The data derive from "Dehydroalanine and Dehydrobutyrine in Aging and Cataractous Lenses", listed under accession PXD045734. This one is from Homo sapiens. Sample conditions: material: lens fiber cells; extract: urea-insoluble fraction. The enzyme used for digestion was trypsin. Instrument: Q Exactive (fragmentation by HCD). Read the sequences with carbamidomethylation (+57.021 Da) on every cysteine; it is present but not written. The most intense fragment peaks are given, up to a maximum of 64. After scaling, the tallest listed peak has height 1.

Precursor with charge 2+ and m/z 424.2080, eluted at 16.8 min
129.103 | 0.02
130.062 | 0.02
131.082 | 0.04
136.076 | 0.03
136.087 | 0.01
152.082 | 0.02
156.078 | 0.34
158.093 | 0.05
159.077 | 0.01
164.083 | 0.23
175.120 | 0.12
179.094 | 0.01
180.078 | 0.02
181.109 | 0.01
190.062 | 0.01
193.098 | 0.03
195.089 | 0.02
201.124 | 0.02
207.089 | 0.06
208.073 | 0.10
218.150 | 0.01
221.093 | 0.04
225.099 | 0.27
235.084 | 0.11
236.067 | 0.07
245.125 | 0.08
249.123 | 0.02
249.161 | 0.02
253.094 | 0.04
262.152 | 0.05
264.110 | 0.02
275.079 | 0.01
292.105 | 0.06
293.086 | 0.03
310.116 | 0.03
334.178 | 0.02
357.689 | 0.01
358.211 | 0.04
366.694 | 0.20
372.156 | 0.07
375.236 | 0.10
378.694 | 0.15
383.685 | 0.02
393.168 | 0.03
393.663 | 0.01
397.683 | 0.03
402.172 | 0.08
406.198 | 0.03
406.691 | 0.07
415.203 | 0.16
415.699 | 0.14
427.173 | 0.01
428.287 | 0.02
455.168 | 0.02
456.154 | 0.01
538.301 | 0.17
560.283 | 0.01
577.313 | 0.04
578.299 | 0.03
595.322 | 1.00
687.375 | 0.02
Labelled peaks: {"175.120": "y1", "262.152": "y2", "375.236": "y3", "538.301": "y4", "595.322": "y5", "366.694": "y6^2+", "253.094": "b2", "310.116": "b3", "158.093": "y1-NH3", "245.125": "y2-NH3", "358.211": "y3-NH3", "577.313": "y5-H2O", "578.299": "y5-NH3", "357.689": "y6-H2O^2+", "235.084": "b2-H2O", "292.105": "b3-H2O", "455.168": "b4-H2O", "225.099": "a2", "415.203": "precursor-H2O^2+", "415.699": "precursor-NH3^2+", "193.098": "internal GY-CO", "195.089": "internal HG", "201.124": "internal IS", "221.093": "internal GY", "334.178": "internal GYI", "136.076": "imm(Y)"}
Likeliest peptide: DHGYISR, confident
Molecular formula: C36H54N12O12; Calculated monoisotopic mass: 846.3984 Da; Error: +3.6 ppm; From protein: Alpha-crystallin A chain (CRYAA, P02489); Protein's organism: Homo sapiens